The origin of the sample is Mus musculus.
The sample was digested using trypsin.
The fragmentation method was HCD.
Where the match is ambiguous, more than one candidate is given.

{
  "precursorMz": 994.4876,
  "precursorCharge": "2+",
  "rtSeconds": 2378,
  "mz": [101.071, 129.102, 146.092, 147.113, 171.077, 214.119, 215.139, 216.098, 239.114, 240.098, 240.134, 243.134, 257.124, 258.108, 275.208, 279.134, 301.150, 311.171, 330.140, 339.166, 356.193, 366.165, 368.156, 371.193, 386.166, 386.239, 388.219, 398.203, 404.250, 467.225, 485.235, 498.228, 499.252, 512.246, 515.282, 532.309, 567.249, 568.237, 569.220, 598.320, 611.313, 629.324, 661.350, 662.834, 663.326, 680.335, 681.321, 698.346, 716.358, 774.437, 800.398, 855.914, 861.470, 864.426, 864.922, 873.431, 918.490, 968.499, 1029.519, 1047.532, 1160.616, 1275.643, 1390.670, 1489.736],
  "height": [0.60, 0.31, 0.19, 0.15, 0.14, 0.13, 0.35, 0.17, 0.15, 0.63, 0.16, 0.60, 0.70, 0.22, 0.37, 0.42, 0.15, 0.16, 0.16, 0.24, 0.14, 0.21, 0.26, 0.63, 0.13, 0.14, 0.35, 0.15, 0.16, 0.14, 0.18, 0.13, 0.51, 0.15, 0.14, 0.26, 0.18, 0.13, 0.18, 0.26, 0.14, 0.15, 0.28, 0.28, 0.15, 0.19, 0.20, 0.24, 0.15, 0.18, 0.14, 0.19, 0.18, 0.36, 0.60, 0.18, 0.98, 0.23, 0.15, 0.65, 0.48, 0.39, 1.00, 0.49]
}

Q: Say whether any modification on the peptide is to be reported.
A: None to report.

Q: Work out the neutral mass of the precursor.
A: With 1.00728 as the proton mass, (m/z − 1.00728) × 2 = 1986.961 Da.

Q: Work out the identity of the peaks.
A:
y1	147.113
y2	275.208
y3	404.250
y4	532.309
y5	661.350
y6	774.437
y7	861.470
y8	918.490
y9	1047.532
y10	1160.616
y11	1275.643
y12	1390.670
y13	1489.736
y15(2+)	873.431
b2	243.134
b3	371.193
b4	499.252
b5	598.320
y1-H2O	129.102
y3-H2O	386.239
y4-NH3	515.282
y9-H2O	1029.519
y11-H2O(2+)	629.324
y14-H2O(2+)	800.398
y15-H2O(2+)	864.426
y15-NH3(2+)	864.922
a2	215.139
EQ-H2O internal	240.098
QQ internal	257.124
EQ internal	258.108
QQV internal	356.193
EQQ-H2O internal	368.156
EQQ internal	386.166
EQQV internal	485.235
Q immonium	101.071

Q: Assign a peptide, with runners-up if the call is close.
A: LEQQVDDLEGSLEQEKK, very likely, 90%

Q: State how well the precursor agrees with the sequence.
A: Taking 994.4946 as the calculated m/z, the error equals -7.0 ppm.

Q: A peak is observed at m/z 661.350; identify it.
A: Ion y5 is the peak at m/z 661.350: the last 5 residues (EQEKK), charge 1+.

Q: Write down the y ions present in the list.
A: y1, y2, y3, y4, y5, y6, y7, y8, y9, y10, y11, y12, y13 and y15.